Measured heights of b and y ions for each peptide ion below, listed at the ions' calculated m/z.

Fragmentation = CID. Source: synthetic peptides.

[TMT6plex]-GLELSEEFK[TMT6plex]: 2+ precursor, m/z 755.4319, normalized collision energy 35
<pre>
[287.1917, 0.220] = b1
[376.2757, 0.300] = y1
[400.2757, 0.310] = b2
[523.3442, 0.680] = y2
[529.3184, 1.000] = b3
[642.4024, 0.370] = b4
[652.3867, 0.400] = y3
[729.4344, 0.160] = b5
[781.4293, 0.230] = y4
[858.4770, 0.390] = b6
[868.4614, 0.640] = y5
[981.5454, 0.580] = y6
[987.5196, 0.570] = b7
[1110.5880, 0.240] = y7
[1134.5880, 0.200] = b8
[1223.6721, 0.090] = y8
</pre>

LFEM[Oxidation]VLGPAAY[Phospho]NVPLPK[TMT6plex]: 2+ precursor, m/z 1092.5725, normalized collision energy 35
<pre>
[376.2757, 0.110] = y1
[473.3285, 0.620] = y2
[537.2377, 0.030] = b4
[586.4125, 0.060] = y3
[605.8254, 0.020] = y8 2+
[636.3062, 0.060] = b5
[641.3439, 0.020] = y9 2+
[683.4653, 1.000] = y4
[689.8703, 0.010] = y10 2+
[718.3810, 0.040] = y11 2+
[749.3902, 0.100] = b6
[782.5338, 0.110] = y5
[806.4117, 0.110] = b7
[824.4573, 0.010] = y13 2+
[896.5767, 0.080] = y6
[897.9750, 0.120] = y14 2+
[903.4645, 0.050] = b8
[962.4963, 0.050] = y15 2+
[974.5016, 0.070] = b9
[1036.0305, 0.090] = y16 2+
[1045.5387, 0.150] = b10
[1139.6063, 0.150] = y7
[1210.6434, 0.090] = y8
[1281.6805, 0.090] = y9
[1288.5684, 0.050] = b11
[1378.7333, 0.330] = y10
[1402.6113, 0.070] = b12
[1435.7548, 0.430] = y11
[1501.6797, 0.500] = b13
[1548.8389, 0.120] = y12
[1598.7324, 0.030] = b14
[1647.9072, 0.020] = y13
[1711.8165, 0.130] = b15
[1808.8693, 0.040] = b16
[1923.9852, 0.010] = y15
</pre>

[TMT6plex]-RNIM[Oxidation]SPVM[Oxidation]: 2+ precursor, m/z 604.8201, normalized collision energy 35
<pre>
[265.1216, 0.022] = y2
[362.1744, 0.198] = y3
[380.7205, 0.022] = b4 2+
[386.2713, 0.044] = b1
[424.2365, 0.066] = b5 2+
[449.2065, 0.198] = y4
[472.7629, 0.088] = b6 2+
[500.3142, 0.044] = b2
[522.2971, 1.000] = b7 2+
[596.2418, 0.385] = y5
[613.3983, 0.033] = b3
[709.3259, 0.011] = y6
[760.4337, 0.110] = b4
[823.3688, 0.033] = y7
[847.4658, 0.121] = b5
[1043.5869, 0.165] = b7
</pre>

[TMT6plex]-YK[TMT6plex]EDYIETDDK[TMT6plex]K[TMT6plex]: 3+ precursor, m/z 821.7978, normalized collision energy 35
<pre>
[367.2704, 1.000] = y2 2+
[376.2757, 0.160] = y1
[393.2336, 0.040] = b1
[424.7839, 0.680] = y3 2+
[440.2707, 0.060] = b3 2+
[482.2974, 0.090] = y4 2+
[497.7841, 0.720] = b4 2+
[532.8212, 0.470] = y5 2+
[579.3158, 0.180] = b5 2+
[597.3425, 0.140] = y6 2+
[635.8578, 0.160] = b6 2+
[653.8846, 0.050] = y7 2+
[700.3791, 0.290] = b7 2+
[733.5336, 0.350] = y2
[735.4162, 0.130] = y8 2+
[750.4915, 0.110] = b2
[792.9297, 0.210] = y9 2+
[808.4164, 0.140] = b9 2+
[848.5605, 0.170] = y3
[865.9299, 0.180] = b10 2+
[879.5340, 0.090] = b3
[963.5875, 0.070] = y4
[994.5610, 0.550] = b4
[1044.5588, 0.120] = b11 2+
[1064.6353, 0.140] = y5
[1157.6243, 0.060] = b5
[1193.6777, 0.090] = y6
[1270.7084, 0.060] = b6
[1306.7618, 0.020] = y7
[1399.7510, 0.130] = b7
[1469.8252, 0.180] = y8
[1500.7986, 0.020] = b8
[1584.8522, 0.020] = y9
[1615.8256, 0.300] = b9
[1713.8948, 0.020] = y10
[1730.8525, 0.430] = b10
</pre>

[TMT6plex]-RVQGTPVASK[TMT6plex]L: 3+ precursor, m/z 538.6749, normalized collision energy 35
<pre>
[193.6393, 0.022] = b1 2+
[243.1735, 0.011] = b2 2+
[307.2028, 0.034] = b3 2+
[335.7135, 0.067] = b4 2+
[373.7523, 0.022] = y5 2+
[386.2713, 0.393] = b1
[422.2787, 0.247] = y6 2+
[434.7637, 0.101] = b6 2+
[472.8026, 0.022] = y7 2+
[484.2979, 0.798] = b7 2+
[485.3397, 0.348] = b2
[489.3598, 0.382] = y2
[501.3133, 0.449] = y8 2+
[519.8165, 0.607] = b8 2+
[563.3325, 0.157] = b9 2+
[576.3918, 0.595] = y3
[613.3983, 0.022] = b3
[614.8768, 0.022] = y10 2+
[647.4290, 1.000] = y4
[670.4198, 0.034] = b4
[741.9615, 0.034] = b10 2+
[746.4974, 0.169] = y5
[771.4675, 0.213] = b5
[843.5501, 0.371] = y6
[944.5978, 0.022] = y7
[967.5886, 0.056] = b7
[1001.6193, 0.011] = y8
[1038.6257, 0.034] = b8
</pre>

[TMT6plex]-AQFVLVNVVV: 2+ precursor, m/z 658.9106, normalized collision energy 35
<pre>
[430.2660, 0.333] = y4
[529.3344, 0.167] = y5
[642.4185, 0.833] = y6
[675.4027, 0.167] = b4
[788.4868, 0.333] = b5
[887.5552, 1.000] = b6
[888.5553, 0.500] = y8
[1001.5981, 0.333] = b7
[1100.6665, 0.500] = b8
</pre>

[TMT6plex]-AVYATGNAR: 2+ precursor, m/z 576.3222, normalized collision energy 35
<pre>
[175.1190, 0.222] = y1
[246.1561, 0.044] = y2
[259.6377, 0.044] = y5 2+
[301.2073, 0.689] = b1
[360.1990, 0.067] = y3
[376.6879, 0.022] = y7 2+
[400.2757, 0.711] = b2
[417.2205, 0.178] = y4
[518.2681, 0.267] = y5
[563.3391, 0.533] = b3
[589.3052, 0.311] = y6
[634.3762, 0.622] = b4
[735.4238, 0.444] = b5
[752.3686, 1.000] = y7
[792.4453, 0.244] = b6
[851.4370, 0.733] = y8
[906.4882, 0.378] = b7
[977.5254, 0.444] = b8
</pre>

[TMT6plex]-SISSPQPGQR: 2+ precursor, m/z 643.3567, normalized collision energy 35
<pre>
[303.1775, 0.010] = y2
[317.2022, 0.280] = b1
[360.1990, 0.010] = y3
[430.2863, 0.250] = b2
[457.2518, 0.370] = y4
[517.3184, 0.260] = b3
[585.3104, 0.020] = y5
[604.3503, 0.400] = b4
[682.3631, 0.410] = y6
[701.4031, 0.010] = b5
[769.3951, 0.220] = y7
[829.4617, 1.000] = b6
[856.4272, 0.510] = y8
[969.5112, 0.250] = y9
[983.5359, 0.050] = b8
[1111.5945, 0.190] = b9
</pre>

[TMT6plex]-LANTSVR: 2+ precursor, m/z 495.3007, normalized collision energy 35
<pre>
[175.1190, 0.546] = y1
[231.6372, 0.021] = y4 2+
[274.1874, 0.082] = y2
[288.6586, 0.021] = y5 2+
[324.1772, 0.031] = y6 2+
[343.2543, 0.381] = b1
[361.2194, 0.103] = y3
[414.2914, 0.258] = b2
[462.2671, 0.258] = y4
[528.3343, 0.268] = b3
[576.3100, 0.196] = y5
[629.3820, 0.371] = b4
[647.3471, 0.814] = y6
[716.4140, 1.000] = b5
[815.4824, 0.742] = b6
</pre>

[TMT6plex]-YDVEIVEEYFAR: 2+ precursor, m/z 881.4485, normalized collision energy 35
<pre>
[393.2336, 0.170] = b1
[508.2605, 0.980] = b2
[556.2878, 0.440] = y4
[607.3289, 0.200] = b3
[685.3304, 0.420] = y5
[736.3715, 0.600] = b4
[814.3730, 0.180] = y6
[849.4556, 0.750] = b5
[913.4414, 0.250] = y7
[948.5240, 0.400] = b6
[1026.5255, 0.450] = y8
[1077.5665, 0.440] = b7
[1155.5681, 0.370] = y9
[1206.6091, 0.550] = b8
[1254.6365, 1.000] = y10
[1369.6725, 0.510] = b9
[1516.7408, 0.090] = b10
[1587.7780, 0.100] = b11
</pre>

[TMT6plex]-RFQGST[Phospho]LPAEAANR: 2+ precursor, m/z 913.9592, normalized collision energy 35
<pre>
[360.1990, 0.040] = y3
[386.2713, 0.120] = b1
[431.2361, 0.250] = y4
[533.3397, 0.040] = b2
[550.2786, 0.020] = b7 2+
[560.2787, 0.050] = y5
[631.3158, 0.020] = y6
[634.3235, 0.010] = b9 2+
[661.3983, 0.110] = b3
[698.8448, 0.010] = b10 2+
[718.4198, 0.050] = b4
[728.3686, 0.830] = y7
[769.8819, 0.040] = b12 2+
[805.4518, 0.060] = b5
[826.9034, 0.090] = b13 2+
[841.4526, 1.000] = y8
[986.4658, 0.030] = b6
[1022.4667, 0.020] = y9
[1099.5499, 0.160] = b7
[1109.4987, 0.020] = y10
[1166.5201, 0.070] = y11
[1196.6027, 0.010] = b8
[1267.6398, 0.040] = b9
[1396.6824, 0.130] = b10
[1441.6471, 0.070] = y13
[1467.7195, 0.020] = b11
[1538.7566, 0.020] = b12
[1652.7996, 0.030] = b13
</pre>